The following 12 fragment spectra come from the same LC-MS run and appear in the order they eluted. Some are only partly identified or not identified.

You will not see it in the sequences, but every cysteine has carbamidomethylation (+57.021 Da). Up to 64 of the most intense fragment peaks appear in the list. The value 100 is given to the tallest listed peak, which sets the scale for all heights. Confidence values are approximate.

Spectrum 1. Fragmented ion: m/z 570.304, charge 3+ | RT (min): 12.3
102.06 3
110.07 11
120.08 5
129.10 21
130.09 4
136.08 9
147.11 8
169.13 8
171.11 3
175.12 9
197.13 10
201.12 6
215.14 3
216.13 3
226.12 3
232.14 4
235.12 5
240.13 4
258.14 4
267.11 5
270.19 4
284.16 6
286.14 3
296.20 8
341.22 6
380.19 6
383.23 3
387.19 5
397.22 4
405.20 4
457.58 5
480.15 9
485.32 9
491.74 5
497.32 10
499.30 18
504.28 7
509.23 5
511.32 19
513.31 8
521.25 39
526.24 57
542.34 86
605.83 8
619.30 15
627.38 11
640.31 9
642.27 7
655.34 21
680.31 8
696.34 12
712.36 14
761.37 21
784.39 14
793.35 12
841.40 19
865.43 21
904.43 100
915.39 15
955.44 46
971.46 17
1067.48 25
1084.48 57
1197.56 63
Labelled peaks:
* 147.11 = y1 +K
* 405.20 = y3 +EE
* 655.34 = y5 +LH
* 784.39 = y6 +E
* 841.40 = y7 +G
* 955.44 = y8 +N
* 1084.48 = y9 +E
* 1197.56 = y10 +L
* 216.13 = b2 +KS
* 511.32 = b5 +PVV
* 129.10 = y1-H2O
* 130.09 = y1-NH3
* 258.14 = y2-H2O
* 387.19 = y3-H2O
* 1067.48 = y9-NH3
* 640.31 = y11-NH3(2+)
* 284.16 = SPV internal
* 296.20 = PVV internal
* 380.19 = ELH internal
* 383.23 = SPVV internal
* 102.06 = immonium E
* 110.07 = immonium H
Top hit: KSPVVLENGELHEEK via the M+1 peak
Confidence in the match: confident, 99%
Not ruled out: none in contention
Bonds covered: 9 of 14
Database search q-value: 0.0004
Protein: P-type Ca(2+) transporter (PPAR00522_LOCUS7380, A0A7S0UWQ2)
Residues: 292-306
Order not fixed by the main ion series: K1-S2, P3-V5, L11-H12

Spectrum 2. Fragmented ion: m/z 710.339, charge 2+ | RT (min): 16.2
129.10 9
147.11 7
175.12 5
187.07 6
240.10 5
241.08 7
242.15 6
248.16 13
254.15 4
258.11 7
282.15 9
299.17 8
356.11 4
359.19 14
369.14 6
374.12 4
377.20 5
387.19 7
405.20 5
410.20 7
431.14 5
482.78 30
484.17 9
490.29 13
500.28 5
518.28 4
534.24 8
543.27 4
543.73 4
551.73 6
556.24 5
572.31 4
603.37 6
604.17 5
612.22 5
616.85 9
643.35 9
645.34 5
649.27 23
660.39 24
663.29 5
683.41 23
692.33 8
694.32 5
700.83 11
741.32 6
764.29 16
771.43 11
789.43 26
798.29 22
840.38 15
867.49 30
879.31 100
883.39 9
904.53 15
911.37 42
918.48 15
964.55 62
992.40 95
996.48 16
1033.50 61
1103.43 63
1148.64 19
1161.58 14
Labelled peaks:
* 147.11 = y1 +K
* 248.16 = y2 +T
* 377.20 = y3 +E
* 490.29 = y4 +L
* 603.37 = y5 +L
* 660.39 = y6 +G
* 789.43 = y7 +E
* 918.48 = y8 +E
* 1033.50 = y9 +D
* 258.11 = b2 +QE
* 129.10 = y1-H2O
* 359.19 = y3-H2O
* 771.43 = y7-H2O
* 240.10 = b2-H2O
* 241.08 = b2-NH3
* 369.14 = b3-NH3
* 484.17 = b4-NH3
* 612.22 = b5-H2O
* 798.29 = b7-H2O
* 911.37 = b8-H2O
* 700.83 = precursor-H2O(2+)
* 356.11 = DEE-H2O internal
* 374.12 = DEE internal
* 431.14 = DEEG internal
Top hit: QEQDEEGLLETK via the M+1 peak
Confidence in the match: confident, 99%
Not ruled out: none in contention
Bonds covered: 10 of 11
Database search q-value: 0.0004
Protein: Phospholipase/carboxylesterase/thioesterase domain-containing protein (PPAR00522_LOCUS14008, A0A7S0V353)
Residues: 124-135
Order not fixed by the main ion series: Q1-E2

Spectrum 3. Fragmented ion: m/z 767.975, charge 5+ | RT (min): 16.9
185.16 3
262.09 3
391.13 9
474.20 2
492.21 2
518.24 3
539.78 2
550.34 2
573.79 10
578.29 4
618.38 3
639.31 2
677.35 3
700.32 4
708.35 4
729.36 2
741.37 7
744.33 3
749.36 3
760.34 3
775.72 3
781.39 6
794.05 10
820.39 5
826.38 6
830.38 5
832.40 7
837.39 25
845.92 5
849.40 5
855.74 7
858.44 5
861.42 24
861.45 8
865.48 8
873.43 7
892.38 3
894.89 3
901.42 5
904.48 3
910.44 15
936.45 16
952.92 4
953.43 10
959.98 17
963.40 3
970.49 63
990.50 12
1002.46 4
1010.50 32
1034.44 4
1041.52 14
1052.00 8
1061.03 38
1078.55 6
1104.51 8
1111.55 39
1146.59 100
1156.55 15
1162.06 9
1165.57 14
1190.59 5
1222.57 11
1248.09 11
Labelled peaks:
* 618.38 = y6
* 861.45 = y9 +GAD
* 990.50 = y10 +E
* 781.39 = y15(2+)
* 845.92 = y16(2+) +E
* 910.44 = y17(2+) +E
* 959.98 = y18(2+) +V
* 1010.50 = y19(2+) +T
* 1061.03 = y20(2+) +T
* 1111.55 = y21(2+) +T
* 741.37 = y21(3+)
* 1162.06 = y22(2+) +T
* 1190.59 = y23(2+) +G
* 794.05 = y23(3+)
* 1248.09 = y24(2+) +N(+0.98)
* 832.40 = y24(3+)
* 861.42 = y25(3+) +S
* 550.34 = b5
* 708.35 = y14-H2O(2+)
* 901.42 = y17-H2O(2+)
* 904.48 = b9-H2O
* 1078.55 = b11-H2O
* 539.78 = b11-H2O(2+)
* 1165.57 = b12-H2O
* 849.40 = b18-H2O(2+)
* 185.16 = a2
Top hit: VLLSHPTSSSSSASN(+0.98)GTTTTVEEKEGEKEGADVSTAIK
Confidence in the match: leaning, 80%
Not ruled out: VLLSHPTSSSSSASNGTTTTVEEKEGEKEGADVSTAIK via the M+1 peak (doubtful, 10%)
Protein: Uncharacterized protein (PPAR00522_LOCUS12804, A0A7S0YHY0)
Residues: 133-170

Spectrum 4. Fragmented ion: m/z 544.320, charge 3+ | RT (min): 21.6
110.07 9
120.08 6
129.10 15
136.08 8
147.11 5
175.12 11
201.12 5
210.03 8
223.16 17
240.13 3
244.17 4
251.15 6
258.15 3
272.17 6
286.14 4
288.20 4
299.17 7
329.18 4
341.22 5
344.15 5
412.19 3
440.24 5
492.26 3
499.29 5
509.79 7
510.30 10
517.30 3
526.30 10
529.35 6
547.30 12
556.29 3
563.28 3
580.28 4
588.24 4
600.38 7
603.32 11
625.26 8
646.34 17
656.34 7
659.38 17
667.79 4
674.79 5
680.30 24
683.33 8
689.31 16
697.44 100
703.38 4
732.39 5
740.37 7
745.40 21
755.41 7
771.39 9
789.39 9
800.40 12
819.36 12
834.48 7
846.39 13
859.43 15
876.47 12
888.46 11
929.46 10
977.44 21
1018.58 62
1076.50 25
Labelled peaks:
* 175.12 = y1 +R
* 529.35 = y5
* 600.38 = y6 +A
* 697.44 = y7 +P
* 1018.58 = y10 +PSH
* 509.79 = y10(2+)
* 329.18 = b3 +AKE
* 499.29 = b5 +LG
* 110.07 = immonium H
* 510.30 = y10(2+) iso1
Top hit: AKELGLPSHPAGLLAR via the M+1 peak
Confidence in the match: confident, 99%
Not ruled out: none in contention
Bonds covered: 7 of 15
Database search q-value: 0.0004
Protein: Uncharacterized protein (PPAR00522_LOCUS418, A0A7S0UNZ0)
Residues: 130-145
Order not fixed by the main ion series: A1-E3, L4-G5, P7-H9, G12-A15

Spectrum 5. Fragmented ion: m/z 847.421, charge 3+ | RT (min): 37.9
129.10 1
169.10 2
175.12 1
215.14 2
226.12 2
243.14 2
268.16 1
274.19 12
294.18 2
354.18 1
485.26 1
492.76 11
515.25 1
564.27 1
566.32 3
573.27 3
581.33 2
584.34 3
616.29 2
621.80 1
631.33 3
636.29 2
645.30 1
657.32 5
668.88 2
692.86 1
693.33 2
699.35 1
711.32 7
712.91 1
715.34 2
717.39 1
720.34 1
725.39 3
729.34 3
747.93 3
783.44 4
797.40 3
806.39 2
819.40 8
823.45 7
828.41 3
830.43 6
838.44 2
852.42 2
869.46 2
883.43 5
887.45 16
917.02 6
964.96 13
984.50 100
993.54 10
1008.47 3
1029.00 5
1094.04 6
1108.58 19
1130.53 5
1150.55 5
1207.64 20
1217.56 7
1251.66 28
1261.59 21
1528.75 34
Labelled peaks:
* 175.12 = y1 +R
* 274.19 = y2 +V
* 631.33 = y5 +EID
* 830.43 = y7 +AQ
* 887.45 = y8 +G
* 984.50 = y9 +P
* 492.76 = y9(2+)
* 1251.66 = y12 +PAV
* 883.43 = y16(2+)
* 964.96 = y17(2+) +Y
* 1029.00 = y18(2+) +K
* 828.41 = y22(3+)
* 645.30 = b11(2+)
* 729.34 = b13(2+) +PA
* 485.26 = y4-NH3
* 243.14 = y4-NH3(2+)
* 717.39 = y14-H2O(2+)
* 636.29 = b11-H2O(2+)
* 720.34 = b13-H2O(2+)
* 169.10 = PA internal
* 226.12 = PGA internal
* 268.16 = VPA internal
* 354.18 = PGAQ internal
Top hit: GSPLEKYEYTVPAVPGAQEIDVR, carrying a sodium ion in place of a proton (+21.982 Da) at an undetermined site
Confidence in the match: fairly confident, 90%
Not ruled out: none in contention
Protein: Enoyl reductase (ER) domain-containing protein (PPAR00522_LOCUS15430, A0A7S0VAU5)
Residues: 92-114

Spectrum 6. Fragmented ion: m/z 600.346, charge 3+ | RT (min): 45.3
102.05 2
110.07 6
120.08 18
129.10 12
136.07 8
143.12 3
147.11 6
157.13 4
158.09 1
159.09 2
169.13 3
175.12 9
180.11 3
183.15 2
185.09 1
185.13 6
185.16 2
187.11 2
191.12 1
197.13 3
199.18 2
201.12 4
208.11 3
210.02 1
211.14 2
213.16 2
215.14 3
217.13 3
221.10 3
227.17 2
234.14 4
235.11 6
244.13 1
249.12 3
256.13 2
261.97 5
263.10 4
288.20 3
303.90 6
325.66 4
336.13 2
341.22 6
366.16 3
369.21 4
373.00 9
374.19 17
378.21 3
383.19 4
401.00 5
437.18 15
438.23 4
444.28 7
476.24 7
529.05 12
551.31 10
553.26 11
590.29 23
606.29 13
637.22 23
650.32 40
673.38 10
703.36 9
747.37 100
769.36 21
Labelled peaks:
* 175.12 = y1 +R
* 553.26 = y5
* 650.32 = y6 +P
* 325.66 = y6(2+)
* 747.37 = y7 +P
* 374.19 = y7(2+)
* 185.13 = b2 +AI
* 158.09 = y1-NH3
* 157.13 = a2
* 256.13 = PTG internal
* 369.21 = PTGI internal
* 136.07 = immonium Y
Top hit: AIVPTGISIVVPPGTYGR via the M+2 peak
Confidence in the match: leaning, 75%
Not ruled out: none in contention

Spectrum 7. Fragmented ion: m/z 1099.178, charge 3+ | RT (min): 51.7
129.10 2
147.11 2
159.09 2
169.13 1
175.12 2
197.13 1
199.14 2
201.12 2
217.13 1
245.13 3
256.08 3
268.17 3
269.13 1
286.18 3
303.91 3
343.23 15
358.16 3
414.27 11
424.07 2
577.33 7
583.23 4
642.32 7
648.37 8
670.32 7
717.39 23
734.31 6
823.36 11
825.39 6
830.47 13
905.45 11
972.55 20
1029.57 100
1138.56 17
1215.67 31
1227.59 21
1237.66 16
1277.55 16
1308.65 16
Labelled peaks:
* 147.11 = y1 +K
* 343.23 = y3 +PV
* 414.27 = y4 +A
* 577.33 = y5 +Y
* 648.37 = y6 +A
* 972.55 = y9 +PNL
* 1029.57 = y10 +G
* 1215.67 = y12 +SV
* 1277.55 = b13
* 129.10 = y1-H2O
* 169.13 = PV-CO internal
* 197.13 = PV internal
* 201.12 = SL internal
* 268.17 = APV internal
* 269.13 = GPN internal
Top hit: SAGQGMDELGSLMLGN(+0.98)GGM(+15.99)QESVGPNLAYAPVK
Confidence in the match: leaning, 65%
Not ruled out: SAGQGMDELGSLMLGNGGM(+15.99)QESVGPNLAYAPVK via the M+1 peak (doubtful, 15%)

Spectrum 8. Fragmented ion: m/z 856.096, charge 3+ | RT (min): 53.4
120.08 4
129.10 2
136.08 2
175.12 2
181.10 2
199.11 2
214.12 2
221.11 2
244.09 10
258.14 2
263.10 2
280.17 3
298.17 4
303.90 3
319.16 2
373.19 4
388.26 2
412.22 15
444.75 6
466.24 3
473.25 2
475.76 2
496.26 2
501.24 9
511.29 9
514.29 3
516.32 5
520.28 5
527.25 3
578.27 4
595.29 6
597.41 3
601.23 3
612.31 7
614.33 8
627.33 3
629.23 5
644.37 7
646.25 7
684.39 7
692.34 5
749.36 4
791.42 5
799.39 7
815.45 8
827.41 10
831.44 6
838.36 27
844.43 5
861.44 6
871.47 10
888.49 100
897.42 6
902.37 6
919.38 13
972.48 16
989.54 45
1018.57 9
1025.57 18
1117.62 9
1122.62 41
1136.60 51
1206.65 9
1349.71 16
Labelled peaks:
* 388.26 = y3 +IQK
* 516.32 = y4 +Q
* 644.37 = y5 +Q
* 888.49 = y7 +PF
* 444.75 = y7(2+)
* 989.54 = y8 +T
* 1136.60 = y9 +F
* 1349.71 = y11 +NV
* 244.09 = b2 +DQ
* 646.25 = b6
* 919.38 = b9 +SSV
* 129.10 = y1-H2O
* 258.14 = y2-NH3
* 871.47 = y7-NH3
* 815.45 = y14-NH3(2+)
* 629.23 = b6-NH3
* 902.37 = b9-NH3
* 181.10 = PT-H2O internal
* 199.11 = PT internal
* 214.12 = VN internal
* 373.19 = PFQ internal
* 412.22 = PTVN internal
* 501.24 = PFQQ internal
* 511.29 = PTVNV internal
* 614.33 = PFQQI internal
* 120.08 = immonium F
Top hit: DQMDGVSSVPTVNVFTPFQQIQK via the M+1 peak
Confidence in the match: fairly confident, 90%
Not ruled out: none in contention
Bonds covered: 10 of 22
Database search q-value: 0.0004
Protein: Translocon-associated protein subunit alpha (PPAR00522_LOCUS13544, A0A7S0V245)
Residues: 138-160
Order not fixed by the main ion series: D1-Q2, M3-V6, S7-V9, P10-V12, N13-V14, P17-F18, I21-K23

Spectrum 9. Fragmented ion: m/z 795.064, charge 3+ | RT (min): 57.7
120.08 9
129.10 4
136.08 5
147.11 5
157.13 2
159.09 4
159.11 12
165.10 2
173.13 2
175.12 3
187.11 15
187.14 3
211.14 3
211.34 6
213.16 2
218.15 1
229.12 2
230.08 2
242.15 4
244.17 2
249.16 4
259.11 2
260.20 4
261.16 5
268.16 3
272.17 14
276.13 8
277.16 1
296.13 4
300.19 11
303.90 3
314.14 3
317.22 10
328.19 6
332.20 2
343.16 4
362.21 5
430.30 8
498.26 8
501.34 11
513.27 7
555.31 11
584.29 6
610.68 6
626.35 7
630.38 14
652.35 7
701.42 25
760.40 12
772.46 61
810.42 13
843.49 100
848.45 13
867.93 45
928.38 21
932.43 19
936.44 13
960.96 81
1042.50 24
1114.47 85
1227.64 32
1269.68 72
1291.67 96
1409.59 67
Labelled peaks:
* 147.11 = y1 +K
* 260.20 = y2 +I
* 317.22 = y3 +G
* 159.11 = y3(2+)
* 430.30 = y4 +L
* 501.34 = y5 +A
* 630.38 = y6 +E
* 701.42 = y7 +A
* 772.46 = y8 +A
* 843.49 = y9 +A
* 1269.68 = y13
* 810.42 = y16(2+) +NVD(+21.98)
* 867.93 = y17(2+) +D
* 960.96 = y18(2+) +W
* 1042.50 = y19(2+) +Y
* 187.11 = b2 +SV
* 300.19 = b3 +I
* 1114.47 = b9
* 129.10 = y1-H2O
* 626.35 = y13-H2O(2+)
* 1409.59 = b12-H2O
* 213.16 = VI internal
* 230.08 = DN internal
* 242.15 = ALG internal
* 296.13 = PES-H2O internal
* 314.14 = PES internal
* 343.16 = AAAE internal
* 136.08 = immonium Y
* 159.09 = immonium W
Top hit: SVIYWDNVDPESIAAAEALGIK plus a sodium ion in place of a proton (+21.982 Da), site not determined
Confidence in the match: fairly confident, 90%
Not ruled out: none in contention
Protein: Long-chain-fatty-acid--CoA ligase (PPAR00522_LOCUS1212, A0A7S0UJY6)
Residues: 178-199

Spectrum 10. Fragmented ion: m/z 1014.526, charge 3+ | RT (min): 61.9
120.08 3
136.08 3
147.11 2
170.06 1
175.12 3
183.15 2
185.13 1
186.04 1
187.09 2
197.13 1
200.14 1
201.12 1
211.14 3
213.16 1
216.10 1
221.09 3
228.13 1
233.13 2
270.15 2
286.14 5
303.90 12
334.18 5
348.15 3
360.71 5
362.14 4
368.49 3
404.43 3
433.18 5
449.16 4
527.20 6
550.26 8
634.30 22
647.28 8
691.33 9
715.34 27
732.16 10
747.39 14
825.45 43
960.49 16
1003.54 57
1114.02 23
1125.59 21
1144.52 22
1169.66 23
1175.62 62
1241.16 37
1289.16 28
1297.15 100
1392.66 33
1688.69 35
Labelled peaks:
* 175.12 = y1 +R
* 360.71 = y5(2+)
* 1003.54 = y8 +PAD
* 825.45 = y14(2+)
* 1175.62 = y20(2+)
* 1297.15 = y22(2+) +NE
* 221.09 = b2 +YG
* 334.18 = b3 +L
* 185.13 = LA internal
* 201.12 = LS internal
* 213.16 = VL internal
* 120.08 = immonium F
* 136.08 = immonium Y
Top hit: YGLLNETQDKLDYVLALSPADFLERR via the M+2 peak
Confidence in the match: leaning, 80%
Not ruled out: YGLLN(+0.98)ETQDKLDYVLALSPADFLERR via the M+1 peak (doubtful, 10%)

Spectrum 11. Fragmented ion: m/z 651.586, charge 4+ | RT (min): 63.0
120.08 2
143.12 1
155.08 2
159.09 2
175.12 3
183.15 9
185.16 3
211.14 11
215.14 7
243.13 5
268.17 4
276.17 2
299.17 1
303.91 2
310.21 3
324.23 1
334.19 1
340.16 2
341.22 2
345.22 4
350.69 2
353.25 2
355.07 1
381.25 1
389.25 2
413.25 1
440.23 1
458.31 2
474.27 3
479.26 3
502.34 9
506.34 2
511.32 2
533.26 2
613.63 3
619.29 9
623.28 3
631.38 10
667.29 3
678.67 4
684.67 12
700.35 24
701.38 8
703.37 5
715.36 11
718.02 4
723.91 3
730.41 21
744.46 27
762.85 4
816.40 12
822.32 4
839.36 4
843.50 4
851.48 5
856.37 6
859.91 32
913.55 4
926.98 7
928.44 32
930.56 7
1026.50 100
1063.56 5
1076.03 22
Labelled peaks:
* 175.12 = y1 +R
* 276.17 = y2 +T
* 389.25 = y3 +L
* 502.34 = y4 +L
* 631.38 = y5 +E
* 744.46 = y6 +L
* 930.56 = y8 +SV
* 715.36 = y13(2+)
* 816.40 = y15(2+) +SD
* 859.91 = y16(2+) +S
* 928.44 = y17(2+) +H
* 619.29 = y17(3+)
* 1026.50 = y19(2+) +PV
* 684.67 = y19(3+)
* 1076.03 = y20(2+) +V
* 243.13 = b2 +LE
* 913.55 = y8-NH3
* 215.14 = a2
* 183.15 = PI-CO internal
* 211.14 = PI internal
* 310.21 = PIV internal
* 334.19 = PVH internal
* 506.34 = PIVPV internal
* 623.28 = PVHSSD internal
* 120.08 = immonium F
Top hit: LEPIVPVHSSDSGAFDSVLELLTR, carrying a sodium ion in place of a proton (+21.982 Da) at an undetermined site
Confidence in the match: fairly confident, 90%
Not ruled out: none in contention

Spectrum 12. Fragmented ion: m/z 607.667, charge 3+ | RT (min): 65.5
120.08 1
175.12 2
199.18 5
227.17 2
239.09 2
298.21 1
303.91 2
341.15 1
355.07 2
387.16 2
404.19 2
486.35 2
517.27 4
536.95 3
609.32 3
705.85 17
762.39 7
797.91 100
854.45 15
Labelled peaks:
* 175.12 = y1 +R
* 404.19 = y3 +ND
* 517.27 = y4 +L
* 705.85 = y12(2+)
* 762.39 = y13(2+) +L
* 797.91 = y14(2+) +A
* 854.45 = y15(2+) +I
* 227.17 = b2 +II
* 298.21 = b3 +A
* 387.16 = y3-NH3
* 199.18 = a2
* 120.08 = immonium F
Top hit: IIALPENIFSALLNDR + a sodium ion in place of a proton (+21.982 Da) (site open)
Confidence in the match: tentative, 40%
Not ruled out: none in contention

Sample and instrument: The sample under study is from Polytomella sp. SAG 198.80. The digesting enzyme was trypsin. Data acquired on Q Exactive HF.